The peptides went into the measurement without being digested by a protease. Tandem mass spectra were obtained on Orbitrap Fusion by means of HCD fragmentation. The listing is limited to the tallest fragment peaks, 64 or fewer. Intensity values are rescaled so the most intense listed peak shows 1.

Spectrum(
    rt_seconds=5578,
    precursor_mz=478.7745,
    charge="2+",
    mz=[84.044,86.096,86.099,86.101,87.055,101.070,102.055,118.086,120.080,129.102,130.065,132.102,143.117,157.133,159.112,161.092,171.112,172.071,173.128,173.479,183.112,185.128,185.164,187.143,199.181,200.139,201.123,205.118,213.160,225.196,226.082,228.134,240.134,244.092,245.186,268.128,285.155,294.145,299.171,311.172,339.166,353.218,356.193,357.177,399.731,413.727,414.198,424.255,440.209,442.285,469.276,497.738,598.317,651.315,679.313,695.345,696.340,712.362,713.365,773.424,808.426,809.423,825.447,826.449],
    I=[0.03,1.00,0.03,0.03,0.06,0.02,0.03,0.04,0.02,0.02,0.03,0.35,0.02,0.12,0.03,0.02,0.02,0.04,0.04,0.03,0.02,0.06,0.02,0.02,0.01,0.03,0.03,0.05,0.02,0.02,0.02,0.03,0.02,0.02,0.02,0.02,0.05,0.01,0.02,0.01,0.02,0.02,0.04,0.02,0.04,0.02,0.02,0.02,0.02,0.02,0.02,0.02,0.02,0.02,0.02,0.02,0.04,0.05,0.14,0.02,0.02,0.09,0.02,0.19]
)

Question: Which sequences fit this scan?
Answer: {"ALNGLENIL": 0.99}

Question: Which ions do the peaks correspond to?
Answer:
132.102 y1
245.186 y2
185.128 b2
299.171 b3
356.193 b4
469.276 b5
598.317 b6
712.362 b7
825.447 b8
339.166 b4-NH3
808.426 b8-NH3
157.133 a2
143.117 int GL-CO
171.112 int GL
172.071 int NG
200.139 int LN-CO
226.082 int EN-H2O
228.134 int LN
244.092 int EN
285.155 int LNG
357.177 int LEN
414.198 int NGLE
84.044 E-H2O immonium
86.096 L/I immonium
87.055 N immonium
102.055 E immonium

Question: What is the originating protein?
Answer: Importin subunit alpha-5 (KPNA1, P52294), residues 443 to 451 (not unique: other genes encoding it, 2).